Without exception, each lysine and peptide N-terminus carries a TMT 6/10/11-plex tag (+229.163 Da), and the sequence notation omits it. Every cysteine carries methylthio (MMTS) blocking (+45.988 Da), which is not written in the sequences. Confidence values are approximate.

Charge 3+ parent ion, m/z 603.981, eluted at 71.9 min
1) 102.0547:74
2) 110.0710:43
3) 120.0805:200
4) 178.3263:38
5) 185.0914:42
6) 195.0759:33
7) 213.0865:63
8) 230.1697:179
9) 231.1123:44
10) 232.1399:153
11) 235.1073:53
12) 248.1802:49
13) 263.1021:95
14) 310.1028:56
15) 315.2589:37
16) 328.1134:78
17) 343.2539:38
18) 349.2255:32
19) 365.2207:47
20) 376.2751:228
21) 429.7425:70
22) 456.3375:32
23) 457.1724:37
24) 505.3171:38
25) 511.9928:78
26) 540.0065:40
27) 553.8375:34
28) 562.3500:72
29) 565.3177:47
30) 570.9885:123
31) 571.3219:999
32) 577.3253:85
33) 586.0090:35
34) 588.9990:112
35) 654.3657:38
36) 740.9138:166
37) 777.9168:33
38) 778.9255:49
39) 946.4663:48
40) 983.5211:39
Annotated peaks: y2 232.1399, y6++ 365.2207, y7++ 429.7425, b1 343.2539, b2 456.3375, b7-H3PO4 983.5211, b11-H3PO4++ 740.9138, a1 315.2589, prec-H3PO4+++ 571.3219, Imm-E 102.0547, whole tag 230.1697
Ranking:
#1 LIES[+79.9663]AEELIRDGR, 90%
Elemental formula: C71[13C]4H130N20[15N]O28P
Share of listed intensity explained: 49%
Bonds covered: 5 of 12
Species: Mus musculus
Neutral mass: 1808.921 Da
Residues the ladder does not order: E3-E6, L8-D11, G12-R13

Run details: This one is from Mus musculus. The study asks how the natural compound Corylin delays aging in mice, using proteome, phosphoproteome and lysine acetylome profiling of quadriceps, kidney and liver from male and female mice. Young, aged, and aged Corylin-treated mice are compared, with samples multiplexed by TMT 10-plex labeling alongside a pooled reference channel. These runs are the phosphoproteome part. Recorded for this sample: strain: C57BL/6J; material: quadriceps muscle; extract: TiO2 phosphopeptide enrichment (acetyl-lysine flow-through); sex: female; mixed groups: young, aged, aged + Corylin, pooled reference. Enzymatic digestion was performed using trypsin. Instrument for these spectra: Orbitrap Fusion Lumos.